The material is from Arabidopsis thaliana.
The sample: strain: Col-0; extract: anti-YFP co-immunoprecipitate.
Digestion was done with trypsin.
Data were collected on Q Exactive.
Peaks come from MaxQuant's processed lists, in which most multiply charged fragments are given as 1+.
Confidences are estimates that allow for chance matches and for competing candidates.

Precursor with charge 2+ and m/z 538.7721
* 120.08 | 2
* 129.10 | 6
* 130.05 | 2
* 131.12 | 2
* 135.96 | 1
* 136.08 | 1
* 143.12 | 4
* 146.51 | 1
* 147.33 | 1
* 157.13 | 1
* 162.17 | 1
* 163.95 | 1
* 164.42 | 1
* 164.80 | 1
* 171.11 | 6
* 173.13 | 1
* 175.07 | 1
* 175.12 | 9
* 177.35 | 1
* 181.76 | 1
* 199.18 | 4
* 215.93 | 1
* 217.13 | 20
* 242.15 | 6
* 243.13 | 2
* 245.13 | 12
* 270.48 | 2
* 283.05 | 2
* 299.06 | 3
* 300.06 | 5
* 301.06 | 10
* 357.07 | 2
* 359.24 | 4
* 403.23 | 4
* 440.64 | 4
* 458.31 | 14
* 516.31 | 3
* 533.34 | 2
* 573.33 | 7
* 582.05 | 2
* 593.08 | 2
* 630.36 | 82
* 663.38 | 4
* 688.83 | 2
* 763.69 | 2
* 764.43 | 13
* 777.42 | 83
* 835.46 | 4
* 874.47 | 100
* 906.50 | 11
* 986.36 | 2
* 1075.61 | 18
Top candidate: DSPFGDVALR 0.99
Theoretical neutral mass: 1075.5298 Da; Precursor mass error: -0.2 ppm; Share of listed intensity explained: 72%; Order not fixed by the main ion series: D1-S2, A8-L9
Identified fragments:
* 120.08 | 2 "immonium F"
* 129.10 | 6 "unassigned"
* 130.05 | 2 "unassigned"
* 131.12 | 2 "unassigned"
* 135.96 | 1 "unassigned"
* 136.08 | 1 "unassigned"
* 143.12 | 4 "int(VA-CO)"
* 146.51 | 1 "unassigned"
* 147.33 | 1 "unassigned"
* 157.13 | 1 "unassigned"
* 162.17 | 1 "unassigned"
* 163.95 | 1 "unassigned"
* 164.42 | 1 "unassigned"
* 164.80 | 1 "unassigned"
* 171.11 | 6 "int(VA)"
* 173.13 | 1 "unassigned"
* 175.07 | 1 "a2"
* 175.12 | 9 "y1"
* 177.35 | 1 "unassigned"
* 181.76 | 1 "unassigned"
* 199.18 | 4 "unassigned"
* 215.93 | 1 "unassigned"
* 217.13 | 20 "int(PF-CO)"
* 242.15 | 6 "unassigned"
* 243.13 | 2 "unassigned"
* 245.13 | 12 "int(PF)"
* 270.48 | 2 "unassigned"
* 283.05 | 2 "unassigned"
* 299.06 | 3 "unassigned"
* 300.06 | 5 "unassigned"
* 301.06 | 10 "unassigned"
* 357.07 | 2 "unassigned"
* 359.24 | 4 "y3"
* 403.23 | 4 "unassigned"
* 440.64 | 4 "unassigned"
* 458.31 | 14 "y4"
* 516.31 | 3 "unassigned"
* 533.34 | 2 "unassigned"
* 573.33 | 7 "y5"
* 582.05 | 2 "unassigned"
* 593.08 | 2 "unassigned"
* 630.36 | 82 "y6"
* 663.38 | 4 "unassigned"
* 688.83 | 2 "unassigned"
* 763.69 | 2 "unassigned"
* 764.43 | 13 "unassigned"
* 777.42 | 83 "y7"
* 835.46 | 4 "unassigned"
* 874.47 | 100 "y8"
* 906.50 | 11 "unassigned"
* 986.36 | 2 "unassigned"
* 1075.61 | 18 "unassigned"